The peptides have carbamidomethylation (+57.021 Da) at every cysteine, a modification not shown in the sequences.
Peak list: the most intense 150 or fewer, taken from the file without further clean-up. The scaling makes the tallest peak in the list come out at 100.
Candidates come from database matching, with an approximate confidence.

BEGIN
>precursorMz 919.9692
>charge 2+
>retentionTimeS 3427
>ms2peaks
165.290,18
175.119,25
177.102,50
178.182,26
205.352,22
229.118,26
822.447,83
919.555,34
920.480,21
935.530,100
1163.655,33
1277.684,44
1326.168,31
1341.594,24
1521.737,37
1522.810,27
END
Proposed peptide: GFLDENDILSLYGLNR
Estimated confidence: 0.90
Modified residues: none; Molecular formula: C82H127N21O27; Precursor mass error: +1.5 ppm; Source protein: Protein SSP120 (SSP120, P39931); Location: 70-85; Stretches of unproven order: G1-E5, N6-I8, S10-N15
Fragment assignments: y1 = 175.119 | y7 = 822.447 | y8 = 935.530 | y11 = 1277.684 | a2 = 177.102 | LD internal = 229.118

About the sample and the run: The sample was prepared from Saccharomyces cerevisiae. Sample conditions: method: Orbitrap Fusion Lumos, C-terminal FLAG tag dataset. Protein digestion was performed with trypsin.